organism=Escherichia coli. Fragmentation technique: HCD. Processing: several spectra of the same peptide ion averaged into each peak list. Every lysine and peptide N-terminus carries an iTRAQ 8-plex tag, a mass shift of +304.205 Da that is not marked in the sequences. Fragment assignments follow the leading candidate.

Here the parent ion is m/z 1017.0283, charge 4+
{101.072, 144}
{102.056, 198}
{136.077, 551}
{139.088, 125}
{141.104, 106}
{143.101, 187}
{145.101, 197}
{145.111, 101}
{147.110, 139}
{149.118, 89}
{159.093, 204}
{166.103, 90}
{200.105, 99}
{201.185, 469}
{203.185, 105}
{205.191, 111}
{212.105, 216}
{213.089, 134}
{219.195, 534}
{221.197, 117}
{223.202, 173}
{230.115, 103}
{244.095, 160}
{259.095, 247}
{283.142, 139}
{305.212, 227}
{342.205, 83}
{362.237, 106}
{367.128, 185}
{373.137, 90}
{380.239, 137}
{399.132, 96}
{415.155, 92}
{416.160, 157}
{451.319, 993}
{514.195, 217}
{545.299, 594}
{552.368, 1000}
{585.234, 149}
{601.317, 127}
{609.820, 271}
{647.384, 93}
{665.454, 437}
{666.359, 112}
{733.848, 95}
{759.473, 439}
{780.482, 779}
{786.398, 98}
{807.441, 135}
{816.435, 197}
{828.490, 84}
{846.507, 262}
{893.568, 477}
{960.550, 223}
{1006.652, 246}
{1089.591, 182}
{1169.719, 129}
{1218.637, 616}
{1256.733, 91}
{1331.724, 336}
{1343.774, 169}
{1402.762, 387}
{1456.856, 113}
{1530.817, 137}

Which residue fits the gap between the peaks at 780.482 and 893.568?
For a gap of 113.086, the match is leucine or isoleucine (L/I), with residue mass 113.084.

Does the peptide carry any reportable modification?
No modification to report.

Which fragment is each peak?
* 451.319 = y1
* 552.368 = y2
* 665.454 = y3
* 780.482 = y4
* 893.568 = y5
* 1006.652 = y6
* 1169.719 = y7
* 1343.774 = y9
* 1456.856 = y10
* 362.237 = b1
* 759.473 = b5
* 846.507 = b6
* 960.550 = b7
* 1089.591 = b8
* 1218.637 = b9
* 1331.724 = b10
* 1402.762 = b11
* 1530.817 = b12
* 828.490 = b6-H2O
* 200.105 = int. AQ
* 212.105 = int. QT-H2O
* 230.115 = int. QT
* 244.095 = int. NE
* 259.095 = int. EE
* 342.205 = int. LID
* 373.137 = int. NEE
* 415.155 = int. NNGE
* 101.072 = imm(Q)
* 102.056 = imm(E)
* 136.077 = imm(Y)
* 159.093 = imm(W)
* 305.212 = tag ion

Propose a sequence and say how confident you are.
GGLNLSNEELAQTFTEWNNGELSSYLIDITK (99%)

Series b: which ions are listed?
b1, b5, b6, b7, b8, b9, b10, b11 and b12.

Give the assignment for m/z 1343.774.
It is y9 at m/z 1343.774: the last 9 residues (SSYLIDITK), charge 1+.

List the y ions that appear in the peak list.
y1, y2, y3, y4, y5, y6, y7, y9 and y10.